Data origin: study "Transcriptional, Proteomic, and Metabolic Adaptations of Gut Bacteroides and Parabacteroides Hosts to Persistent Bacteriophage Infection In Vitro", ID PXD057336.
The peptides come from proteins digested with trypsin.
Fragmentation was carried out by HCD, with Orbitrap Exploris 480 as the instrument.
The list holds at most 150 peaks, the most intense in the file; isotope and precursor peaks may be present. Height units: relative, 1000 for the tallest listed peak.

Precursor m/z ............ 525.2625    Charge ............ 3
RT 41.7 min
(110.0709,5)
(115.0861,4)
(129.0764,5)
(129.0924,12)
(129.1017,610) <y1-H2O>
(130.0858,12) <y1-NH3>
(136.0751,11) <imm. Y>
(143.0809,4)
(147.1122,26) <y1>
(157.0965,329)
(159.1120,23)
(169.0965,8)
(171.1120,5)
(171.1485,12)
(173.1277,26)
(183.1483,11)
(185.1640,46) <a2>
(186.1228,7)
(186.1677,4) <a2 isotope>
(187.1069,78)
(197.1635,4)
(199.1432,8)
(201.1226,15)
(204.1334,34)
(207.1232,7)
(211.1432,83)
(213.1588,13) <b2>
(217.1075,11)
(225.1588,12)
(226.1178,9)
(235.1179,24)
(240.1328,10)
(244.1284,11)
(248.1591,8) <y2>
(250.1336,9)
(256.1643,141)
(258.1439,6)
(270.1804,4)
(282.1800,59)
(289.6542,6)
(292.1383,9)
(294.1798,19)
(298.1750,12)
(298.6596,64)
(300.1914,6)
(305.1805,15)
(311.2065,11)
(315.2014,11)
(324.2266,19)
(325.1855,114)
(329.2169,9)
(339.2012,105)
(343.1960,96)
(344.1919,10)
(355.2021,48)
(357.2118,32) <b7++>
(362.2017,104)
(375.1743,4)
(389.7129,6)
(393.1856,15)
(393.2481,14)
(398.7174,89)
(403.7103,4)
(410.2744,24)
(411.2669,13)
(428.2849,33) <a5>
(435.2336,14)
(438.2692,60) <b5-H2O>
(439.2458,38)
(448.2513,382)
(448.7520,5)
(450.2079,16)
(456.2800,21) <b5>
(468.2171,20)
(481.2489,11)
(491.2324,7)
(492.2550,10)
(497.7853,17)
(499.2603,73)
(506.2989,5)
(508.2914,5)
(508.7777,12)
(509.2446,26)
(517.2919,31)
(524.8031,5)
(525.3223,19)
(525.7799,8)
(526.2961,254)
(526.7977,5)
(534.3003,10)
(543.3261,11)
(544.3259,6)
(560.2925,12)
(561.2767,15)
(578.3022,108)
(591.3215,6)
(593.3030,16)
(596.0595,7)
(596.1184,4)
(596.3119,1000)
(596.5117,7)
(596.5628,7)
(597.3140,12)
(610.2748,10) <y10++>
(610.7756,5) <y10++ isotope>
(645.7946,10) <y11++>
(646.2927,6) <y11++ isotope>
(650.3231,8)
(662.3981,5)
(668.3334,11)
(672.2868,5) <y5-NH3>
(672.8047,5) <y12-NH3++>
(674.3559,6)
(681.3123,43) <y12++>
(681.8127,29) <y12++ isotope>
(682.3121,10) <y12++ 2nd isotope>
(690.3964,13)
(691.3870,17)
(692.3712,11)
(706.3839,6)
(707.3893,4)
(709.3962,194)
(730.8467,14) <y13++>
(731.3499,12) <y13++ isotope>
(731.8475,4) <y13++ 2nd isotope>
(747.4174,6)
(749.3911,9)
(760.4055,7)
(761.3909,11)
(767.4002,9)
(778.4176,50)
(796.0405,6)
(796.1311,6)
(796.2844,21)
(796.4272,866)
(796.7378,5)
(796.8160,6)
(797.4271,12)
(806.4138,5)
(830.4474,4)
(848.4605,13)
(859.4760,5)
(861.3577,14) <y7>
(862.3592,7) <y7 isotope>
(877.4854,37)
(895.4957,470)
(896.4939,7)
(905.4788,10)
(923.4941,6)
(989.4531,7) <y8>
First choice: IVAATEKGDYDYTK
Certainty: 0.90
Not ruled out: none found
PTMs: none
Calculated monoisotopic mass: 1572.7672 Da
Precursor mass error: -0.9 ppm
Bond coverage: 9 of 13
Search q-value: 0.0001
Measured neutral mass: 1572.766 Da
Residues the ladder does not order: G8-Y12